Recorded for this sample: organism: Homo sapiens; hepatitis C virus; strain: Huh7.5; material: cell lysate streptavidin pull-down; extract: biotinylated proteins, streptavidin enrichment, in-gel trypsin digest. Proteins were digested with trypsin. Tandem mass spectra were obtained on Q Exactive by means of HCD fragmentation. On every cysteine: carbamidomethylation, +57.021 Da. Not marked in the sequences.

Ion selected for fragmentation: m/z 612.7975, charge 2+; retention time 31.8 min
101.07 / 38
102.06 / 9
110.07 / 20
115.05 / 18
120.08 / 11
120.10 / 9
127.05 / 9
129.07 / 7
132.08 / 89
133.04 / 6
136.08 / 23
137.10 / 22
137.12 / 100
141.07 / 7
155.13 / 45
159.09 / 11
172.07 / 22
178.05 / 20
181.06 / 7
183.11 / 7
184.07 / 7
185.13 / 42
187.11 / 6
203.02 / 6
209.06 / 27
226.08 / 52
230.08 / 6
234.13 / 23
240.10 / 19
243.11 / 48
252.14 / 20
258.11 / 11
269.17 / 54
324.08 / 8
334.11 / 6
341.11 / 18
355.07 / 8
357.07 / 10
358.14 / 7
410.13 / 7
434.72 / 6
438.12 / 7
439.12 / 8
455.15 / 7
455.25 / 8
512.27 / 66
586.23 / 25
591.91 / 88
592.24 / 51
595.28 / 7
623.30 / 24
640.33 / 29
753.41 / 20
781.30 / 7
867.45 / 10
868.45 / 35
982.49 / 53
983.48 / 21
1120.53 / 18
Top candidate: NQDNLQGWNK[Label:13C(6)15N(2)] (secure, 99%)
Modifications: a heavy SILAC label on K10; Molecular formula: C45[13C]6H77N15[15N]2O18; Cleavages seen: 8 of 9; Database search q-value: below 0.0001; Protein: UMP-CMP kinase (CMPK1, P30085); Measured neutral mass: 1223.580 Da; Residues whose order the peaks leave open: N1-Q2
Fragment ions: {"101.07": "immonium Q", "137.12": "y1-H2O", "155.13": "y1", "159.09": "immonium W", "226.08": "b2-NH3", "243.11": "b2", "252.14": "y2-NH3", "269.17": "y2", "341.11": "b3-NH3", "358.14": "b3", "455.15": "b4-NH3", "455.25": "y3", "512.27": "y4", "623.30": "y5-NH3", "640.33": "y5", "753.41": "y6", "867.45": "y7", "982.49": "y8"}